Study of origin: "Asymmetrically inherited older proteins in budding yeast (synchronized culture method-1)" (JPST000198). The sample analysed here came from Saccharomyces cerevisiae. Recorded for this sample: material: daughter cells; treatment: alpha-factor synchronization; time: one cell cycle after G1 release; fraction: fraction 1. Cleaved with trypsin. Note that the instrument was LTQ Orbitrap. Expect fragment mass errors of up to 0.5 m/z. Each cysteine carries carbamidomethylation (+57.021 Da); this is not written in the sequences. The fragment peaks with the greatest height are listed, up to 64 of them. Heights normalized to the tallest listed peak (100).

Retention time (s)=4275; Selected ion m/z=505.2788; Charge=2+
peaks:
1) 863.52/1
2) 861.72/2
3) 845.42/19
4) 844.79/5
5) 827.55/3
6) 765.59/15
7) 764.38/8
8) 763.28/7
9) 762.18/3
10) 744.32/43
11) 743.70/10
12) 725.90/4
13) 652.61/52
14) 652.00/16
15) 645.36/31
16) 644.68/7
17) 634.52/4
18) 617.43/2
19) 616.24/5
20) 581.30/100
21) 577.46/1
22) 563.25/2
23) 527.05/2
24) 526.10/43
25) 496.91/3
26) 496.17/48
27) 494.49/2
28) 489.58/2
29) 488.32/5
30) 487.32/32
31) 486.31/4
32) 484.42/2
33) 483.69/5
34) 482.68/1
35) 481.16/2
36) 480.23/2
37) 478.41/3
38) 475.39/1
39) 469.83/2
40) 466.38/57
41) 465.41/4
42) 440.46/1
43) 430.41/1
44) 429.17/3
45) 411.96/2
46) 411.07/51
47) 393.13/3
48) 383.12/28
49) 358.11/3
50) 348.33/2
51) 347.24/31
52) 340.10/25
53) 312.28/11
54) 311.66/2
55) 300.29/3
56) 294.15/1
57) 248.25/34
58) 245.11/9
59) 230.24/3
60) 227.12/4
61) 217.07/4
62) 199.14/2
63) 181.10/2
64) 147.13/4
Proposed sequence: EDIADLVTK(+6)
How sure: confident, 99%
Lower-ranked matches: n/a
Error: -0.4 ppm
Bond coverage: 4 of 8
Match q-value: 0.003
From protein: Nucleolar complex-associated protein 3 (NOC3, Q07896)
Residues: 139-147
Taxon: Saccharomyces cerevisiae
Neutral mass: 1008.543 Da
Labelled peaks: 466.38 [y4] | 581.30 [y5] | 652.61 [y6] | 765.59 [y7] | 383.12 [y7++] | 245.11 [b2] | 358.11 [b3] | 429.17 [b4] | 563.25 [y5-H2O] | 634.52 [y6-H2O] | 227.12 [b2-H2O] | 340.10 [b3-H2O] | 217.07 [a2] | 496.17 [precursor-H2O++]